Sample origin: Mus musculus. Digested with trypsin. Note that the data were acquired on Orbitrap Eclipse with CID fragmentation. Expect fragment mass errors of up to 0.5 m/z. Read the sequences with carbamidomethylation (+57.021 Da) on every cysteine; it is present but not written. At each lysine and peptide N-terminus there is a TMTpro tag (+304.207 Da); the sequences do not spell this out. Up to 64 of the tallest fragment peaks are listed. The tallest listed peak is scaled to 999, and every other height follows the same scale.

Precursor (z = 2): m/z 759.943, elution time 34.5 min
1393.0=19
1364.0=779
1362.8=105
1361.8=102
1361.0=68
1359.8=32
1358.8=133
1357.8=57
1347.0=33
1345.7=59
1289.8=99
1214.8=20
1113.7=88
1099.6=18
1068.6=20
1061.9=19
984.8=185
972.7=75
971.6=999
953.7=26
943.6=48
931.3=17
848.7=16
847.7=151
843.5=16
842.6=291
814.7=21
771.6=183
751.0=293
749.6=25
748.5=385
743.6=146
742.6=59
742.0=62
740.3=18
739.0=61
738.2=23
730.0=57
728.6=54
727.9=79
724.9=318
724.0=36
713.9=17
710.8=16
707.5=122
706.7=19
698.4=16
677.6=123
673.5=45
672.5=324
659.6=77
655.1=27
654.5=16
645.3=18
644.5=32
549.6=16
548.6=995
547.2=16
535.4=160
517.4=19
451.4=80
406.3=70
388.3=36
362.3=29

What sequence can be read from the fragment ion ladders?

The precursor ion at m/z 759.943 carries charge 2+, so its neutral mass is 1517.871 Da.

y series from the C-terminal end, starting value H2O + H+ (19.018):
y1 451.4: +432.4 = K(+304.21)
y2 548.6: +97.2 = P
y3 677.6: +129.0 = E
y4 748.5: +70.9 = A
y5 847.7: +99.2 = V
y6 984.8: +137.1 = H
y7 1113.7: +128.9 = E
Taking the last y ion from MH+ leaves 405.2 = T with the terminal +304.21

b ladder, read from the N-terminal end, beginning with a proton (1.007):
b1 406.3: +405.3 = T with the terminal +304.21
b2 535.4: +129.1 = E
b3 672.5: +137.1 = H
b4 771.6: +99.1 = V
b5 842.6: +71.0 = A
b6 971.6: +129.0 = E
b7 1068.6: +97.0 = P
Last b ion to MH+ minus water: 432.3 = K(+304.21)

Peptide match TEHVAEPK; calc. mass 1517.870 Da.

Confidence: almost certain
Marked peaks: [(451.4, "y1"), (548.6, "y2"), (677.6, "y3"), (748.5, "y4"), (847.7, "y5"), (984.8, "y6"), (1113.7, "y7"), (406.3, "b1"), (535.4, "b2"), (672.5, "b3"), (771.6, "b4"), (842.6, "b5"), (971.6, "b6"), (1068.6, "b7"), (659.6, "y3-H2O"), (517.4, "b2-H2O"), (953.7, "b6-H2O"), (644.5, "a3"), (743.6, "a4"), (943.6, "a6"), (751.0, "precursor-H2O++"), (549.6, "y2 isotope"), (673.5, "b3 isotope"), (749.6, "y4 isotope"), (843.5, "b5 isotope"), (848.7, "y5 isotope"), (972.7, "b6 isotope")]